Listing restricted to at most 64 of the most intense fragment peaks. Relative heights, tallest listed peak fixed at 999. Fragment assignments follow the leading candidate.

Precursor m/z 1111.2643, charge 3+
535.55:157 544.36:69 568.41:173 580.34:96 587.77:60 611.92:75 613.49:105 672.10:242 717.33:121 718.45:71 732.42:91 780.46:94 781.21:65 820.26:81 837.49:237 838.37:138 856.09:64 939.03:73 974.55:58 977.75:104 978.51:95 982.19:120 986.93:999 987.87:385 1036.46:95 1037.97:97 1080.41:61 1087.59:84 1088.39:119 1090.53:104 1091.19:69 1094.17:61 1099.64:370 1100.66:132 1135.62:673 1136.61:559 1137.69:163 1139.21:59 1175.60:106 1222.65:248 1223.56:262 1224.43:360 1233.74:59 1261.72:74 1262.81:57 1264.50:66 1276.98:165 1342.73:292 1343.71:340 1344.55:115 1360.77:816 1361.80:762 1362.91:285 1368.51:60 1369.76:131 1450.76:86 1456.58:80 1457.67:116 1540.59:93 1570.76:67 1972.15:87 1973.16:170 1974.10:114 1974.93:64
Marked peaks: b9^2 (544.36); y9^2 (568.41); y3 (580.34); b10^2 (587.77); y10^2 (611.92); b5 (717.33); b5 13C (718.45); y5 (780.46); b16-H2O^2 (856.09); b8 (974.55); y17-H2O^2 (977.75); b18^2 (982.19); y17^2 (986.93); y18^2 (1036.46); b9 (1087.59); b20-H2O^2 or b20-NH3^2 (1090.53); y9 (1135.62); y9 13C (1136.61); y10 (1222.65); y22^2 (1223.56); b23-H2O^2 (1224.43); b11 (1261.72); b11 13C (1262.81); b24^2 (1276.98); b12-H2O (1342.73); b12 (1360.77); b12 13C (1361.80); y11 (1369.76); b13 (1457.67); b14 (1570.76); y17 (1972.15)
Best hit: [+229.1629]-VDSSVLGSLSSVPLTGFSFSPGNSSLFGK[+229.1629] (prob. 99%)
PTMs: a TMT 6/10/11-plex tag on the N-terminus and a TMT 6/10/11-plex tag on K29 | Explained intensity: 61% | Backbone bonds with an ion: 14 of 28 | From protein: Nuclear pore complex protein Nup50 (NUP50, Q9UKX7) | Order taken from the database: V1-V5, L6-G7, T15-S18, P21-S24, S25-L26, F27-K29

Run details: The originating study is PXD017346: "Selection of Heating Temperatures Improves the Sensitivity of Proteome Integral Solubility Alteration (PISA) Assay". The material is from Homo sapiens. Experimental condition: material: cell line lysate. Digestion: trypsin. Precursors were fragmented using CID; instrument: Orbitrap Fusion. Fragment m/z values are accurate only to about 0.5.